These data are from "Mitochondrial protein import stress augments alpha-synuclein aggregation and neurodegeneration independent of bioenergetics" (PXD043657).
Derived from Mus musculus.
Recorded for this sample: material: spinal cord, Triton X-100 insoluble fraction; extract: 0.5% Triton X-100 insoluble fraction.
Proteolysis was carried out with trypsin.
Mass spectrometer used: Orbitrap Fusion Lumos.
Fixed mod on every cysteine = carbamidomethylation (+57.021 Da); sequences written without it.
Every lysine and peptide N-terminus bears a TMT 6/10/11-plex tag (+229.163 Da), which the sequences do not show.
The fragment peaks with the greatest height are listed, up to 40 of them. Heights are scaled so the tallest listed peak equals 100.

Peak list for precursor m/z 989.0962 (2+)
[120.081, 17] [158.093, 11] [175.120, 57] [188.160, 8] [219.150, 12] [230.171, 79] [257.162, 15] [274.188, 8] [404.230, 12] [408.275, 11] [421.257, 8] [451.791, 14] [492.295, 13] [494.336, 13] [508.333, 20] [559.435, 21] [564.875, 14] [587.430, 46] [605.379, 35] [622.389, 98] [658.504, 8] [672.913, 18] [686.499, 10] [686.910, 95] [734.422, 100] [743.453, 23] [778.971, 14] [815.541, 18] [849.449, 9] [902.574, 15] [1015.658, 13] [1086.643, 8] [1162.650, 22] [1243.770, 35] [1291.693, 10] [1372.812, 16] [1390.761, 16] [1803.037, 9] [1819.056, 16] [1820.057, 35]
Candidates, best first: {"KVESLLDELAFVR": "99%"}
PTMs: only the fixed ones | Chemical formula: C85[13C]8H155N19[15N]2O25 | Cleavages seen: 12 of 12 | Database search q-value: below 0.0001 | Protein match: Alpha-internexin (Ina, P46660) | Residues: 216-228 | Protein's organism: Mus musculus | Residues the ladder does not order: none
Identified fragments: 120.081 -> immonium F, 158.093 -> y1-NH3, 175.120 -> y1, 230.171 -> intact tag, 257.162 -> y2-NH3, 274.188 -> y2, 404.230 -> y3-NH3, 421.257 -> y3, 492.295 -> y4, 559.435 -> a1, 564.875 -> b6++, 587.430 -> b1, 605.379 -> y5, 622.389 -> b7++, 658.504 -> a2, 686.499 -> b2, 686.910 -> b8++, 734.422 -> y6, 743.453 -> b9++, 778.971 -> b10++, 815.541 -> b3, 849.449 -> y7, 902.574 -> b4, 1015.658 -> b5, 1162.650 -> y10, 1243.770 -> b7, 1291.693 -> y11, 1372.812 -> b8, 1390.761 -> y12